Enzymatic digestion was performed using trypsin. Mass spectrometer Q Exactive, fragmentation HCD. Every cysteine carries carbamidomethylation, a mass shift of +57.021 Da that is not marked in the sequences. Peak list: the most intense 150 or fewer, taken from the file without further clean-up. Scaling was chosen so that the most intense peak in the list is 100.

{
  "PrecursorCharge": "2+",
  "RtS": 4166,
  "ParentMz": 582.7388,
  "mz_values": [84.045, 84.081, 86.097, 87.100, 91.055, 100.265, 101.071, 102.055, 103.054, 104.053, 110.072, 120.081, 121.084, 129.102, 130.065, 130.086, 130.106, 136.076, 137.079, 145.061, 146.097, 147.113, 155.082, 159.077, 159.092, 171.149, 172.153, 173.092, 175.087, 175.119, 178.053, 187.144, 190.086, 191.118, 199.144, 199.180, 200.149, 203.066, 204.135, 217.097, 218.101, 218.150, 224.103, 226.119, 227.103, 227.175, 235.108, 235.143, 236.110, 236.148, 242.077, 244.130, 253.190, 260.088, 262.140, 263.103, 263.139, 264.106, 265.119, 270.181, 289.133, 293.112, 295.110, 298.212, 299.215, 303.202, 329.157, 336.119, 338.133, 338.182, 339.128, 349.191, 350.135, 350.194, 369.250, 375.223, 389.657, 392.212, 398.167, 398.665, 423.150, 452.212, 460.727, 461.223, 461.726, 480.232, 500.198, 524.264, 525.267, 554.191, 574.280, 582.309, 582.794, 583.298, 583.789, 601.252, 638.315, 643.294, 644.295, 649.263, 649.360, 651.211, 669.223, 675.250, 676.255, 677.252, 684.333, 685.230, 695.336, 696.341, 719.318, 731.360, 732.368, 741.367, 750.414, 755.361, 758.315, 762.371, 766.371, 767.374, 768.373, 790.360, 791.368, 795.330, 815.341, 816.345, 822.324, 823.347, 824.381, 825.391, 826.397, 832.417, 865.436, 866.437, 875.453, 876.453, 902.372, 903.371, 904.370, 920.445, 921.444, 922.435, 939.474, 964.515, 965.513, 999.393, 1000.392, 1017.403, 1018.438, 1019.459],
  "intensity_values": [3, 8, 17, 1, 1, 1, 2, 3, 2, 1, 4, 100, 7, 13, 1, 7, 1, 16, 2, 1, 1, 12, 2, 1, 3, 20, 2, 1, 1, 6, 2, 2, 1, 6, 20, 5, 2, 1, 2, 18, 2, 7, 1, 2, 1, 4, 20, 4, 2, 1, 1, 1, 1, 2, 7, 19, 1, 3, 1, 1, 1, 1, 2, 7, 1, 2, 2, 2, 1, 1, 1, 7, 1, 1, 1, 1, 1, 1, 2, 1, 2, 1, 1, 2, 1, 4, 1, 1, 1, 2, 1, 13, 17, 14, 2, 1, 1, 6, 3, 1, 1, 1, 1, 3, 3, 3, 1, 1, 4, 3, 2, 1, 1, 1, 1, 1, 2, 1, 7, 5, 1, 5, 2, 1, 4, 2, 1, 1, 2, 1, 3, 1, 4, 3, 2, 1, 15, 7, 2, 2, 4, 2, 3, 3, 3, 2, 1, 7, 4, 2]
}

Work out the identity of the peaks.
120.081 [Imm-F], 235.108 [a2], 263.103 [b2], 136.076 [Imm-Y], 902.372 [y8], 129.102 [y1-H2O], 147.113 [y1], 84.081 [Imm-K-NH3], 218.150 [y2], 121.084 [Imm-F 13C], 130.086 [y1-NH3], 349.191 [y3], 1017.403 [y9], 903.371 [y8 13C], 643.294 [y5], 815.341 [y7], 480.232 [y4], 264.106 [b2 13C], 644.295 [y5 13C], 236.110 [a2 13C], 904.370 [y8 13C2], 999.393 [y9-H2O], 295.110 [YM internal], 758.315 [y6], 137.079 [Imm-Y 13C], 816.345 [y7 13C], 260.088 [DSG internal], 336.119 [GDY internal], 423.150 [SGDY internal], 145.061 [SG internal], 104.053 [Imm-M], 1000.392 [y9-H2O 13C], 350.135 [b3], 130.106 [y1-H2O 13C], 350.194 [y3 13C], 500.198 [y9-H2O 2+], 203.066 [DS internal], 242.077 [DSG-H2O internal]

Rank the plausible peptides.
FDSGDYMMAK
How sure: confident